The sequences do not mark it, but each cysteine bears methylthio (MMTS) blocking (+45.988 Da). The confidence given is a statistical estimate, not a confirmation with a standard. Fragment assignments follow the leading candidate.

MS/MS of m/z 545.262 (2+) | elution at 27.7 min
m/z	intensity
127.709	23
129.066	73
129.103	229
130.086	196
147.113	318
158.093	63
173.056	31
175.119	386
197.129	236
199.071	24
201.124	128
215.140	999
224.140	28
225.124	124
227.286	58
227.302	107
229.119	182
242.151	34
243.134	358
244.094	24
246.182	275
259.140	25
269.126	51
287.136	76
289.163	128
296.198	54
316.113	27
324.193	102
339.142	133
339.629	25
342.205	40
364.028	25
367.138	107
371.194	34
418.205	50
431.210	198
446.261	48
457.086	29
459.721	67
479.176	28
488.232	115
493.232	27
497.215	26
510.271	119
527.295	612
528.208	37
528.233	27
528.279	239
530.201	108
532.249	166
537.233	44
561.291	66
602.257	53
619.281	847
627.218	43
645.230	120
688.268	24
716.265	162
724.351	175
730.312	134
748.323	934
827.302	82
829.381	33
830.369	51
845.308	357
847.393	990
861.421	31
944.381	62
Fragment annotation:
175.119: y1 +R
289.163: y2 +N
418.205: y3 +E
532.249: y4 +N
619.281: y5 +S
748.323: y6 +E
847.393: y7 +V
243.134: b2 +EI
342.205: b3 +V
158.093: y1-NH3
602.257: y5-NH3
730.312: y6-H2O
829.381: y7-H2O
830.369: y7-NH3
225.124: b2-H2O
324.193: b3-H2O
215.140: a2
201.124: int VE-CO
229.119: int VE
244.094: int NE
Sequences that fit:
1. EIVESNENR (confidence 0.99)
Modified residues: none
Monoisotopic mass: 1088.5098 Da
Matched intensity: 54%
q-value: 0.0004
Neutral mass: 1088.509 Da
Order not shown by the fragments: E1-I2

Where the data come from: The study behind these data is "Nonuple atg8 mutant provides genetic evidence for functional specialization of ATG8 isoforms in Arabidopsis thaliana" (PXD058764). Taxonomy: Arabidopsis thaliana. The sample: strain: Col-0; material: seedlings, 7-day-old; extract: streptavidin pull-down of biotinylated proteins, on-bead trypsin digest. Proteins were cut into peptides with trypsin. The instrument was Orbitrap Exploris 480, and the fragmentation method was HCD.